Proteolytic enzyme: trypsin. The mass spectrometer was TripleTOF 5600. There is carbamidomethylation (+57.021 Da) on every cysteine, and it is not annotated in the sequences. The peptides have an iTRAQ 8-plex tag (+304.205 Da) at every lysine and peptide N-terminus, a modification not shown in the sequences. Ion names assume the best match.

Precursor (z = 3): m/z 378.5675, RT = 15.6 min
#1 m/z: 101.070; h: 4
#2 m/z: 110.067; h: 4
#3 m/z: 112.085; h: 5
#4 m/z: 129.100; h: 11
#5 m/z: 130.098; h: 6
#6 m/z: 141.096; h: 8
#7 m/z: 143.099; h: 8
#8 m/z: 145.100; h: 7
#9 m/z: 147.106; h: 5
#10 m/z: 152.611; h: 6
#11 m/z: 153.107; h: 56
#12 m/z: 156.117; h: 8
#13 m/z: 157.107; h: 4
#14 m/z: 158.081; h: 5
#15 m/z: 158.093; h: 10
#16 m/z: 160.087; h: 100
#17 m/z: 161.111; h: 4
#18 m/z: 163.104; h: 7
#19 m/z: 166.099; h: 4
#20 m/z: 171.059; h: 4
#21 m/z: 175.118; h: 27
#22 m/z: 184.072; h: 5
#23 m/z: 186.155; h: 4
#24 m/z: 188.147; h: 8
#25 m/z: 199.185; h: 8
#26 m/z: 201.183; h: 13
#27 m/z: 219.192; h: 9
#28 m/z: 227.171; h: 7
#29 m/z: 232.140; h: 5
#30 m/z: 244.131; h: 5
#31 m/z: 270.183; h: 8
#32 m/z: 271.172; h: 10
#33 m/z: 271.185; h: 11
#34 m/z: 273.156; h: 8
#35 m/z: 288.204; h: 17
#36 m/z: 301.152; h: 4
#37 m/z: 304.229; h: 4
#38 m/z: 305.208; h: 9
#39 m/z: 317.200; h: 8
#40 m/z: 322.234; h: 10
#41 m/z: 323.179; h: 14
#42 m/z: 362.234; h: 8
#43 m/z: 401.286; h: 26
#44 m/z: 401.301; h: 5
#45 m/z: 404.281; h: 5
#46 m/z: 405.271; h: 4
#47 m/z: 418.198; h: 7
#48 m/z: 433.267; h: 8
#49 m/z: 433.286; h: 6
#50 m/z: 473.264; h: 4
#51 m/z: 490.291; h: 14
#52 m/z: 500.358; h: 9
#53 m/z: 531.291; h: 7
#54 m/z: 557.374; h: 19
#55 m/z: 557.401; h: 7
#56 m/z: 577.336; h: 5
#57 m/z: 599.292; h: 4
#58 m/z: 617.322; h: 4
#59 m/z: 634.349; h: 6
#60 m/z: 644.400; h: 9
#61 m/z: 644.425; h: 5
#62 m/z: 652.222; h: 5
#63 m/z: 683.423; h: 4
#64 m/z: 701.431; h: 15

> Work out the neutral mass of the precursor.
Neutral mass = 3 × (m/z − 1.00728) = 1132.681 Da.

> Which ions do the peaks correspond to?
175.118 = y1 +R | 288.204 = y2 +L | 401.286 = y3 +I | 500.358 = y4 +V | 557.374 = y5 +G | 644.400 = y6 +S | 701.431 = y7 +G | 433.267 = b1 +Q | 490.291 = b2 +G | 577.336 = b3 +S | 634.349 = b4 +G | 157.107 = y1-H2O | 158.093 = y1-NH3 | 271.172 = y2-NH3 | 683.423 = y7-H2O | 473.264 = b2-NH3 | 617.322 = b4-NH3 | 405.271 = a1 | 244.131 = internal SGV | 270.183 = internal GVI | 301.152 = internal GSGV | 101.070 = imm Q | 112.085 = imm R-NH3

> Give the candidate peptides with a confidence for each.
QGSGVILR
Confidence: confident, 99%
Other candidates: n/a

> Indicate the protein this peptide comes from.
Adapter molecule crk (Crk, Q64010), residues 123 to 130.

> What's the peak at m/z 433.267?
m/z 433.267 represents b1, namely the first residue (Q), charge 1+.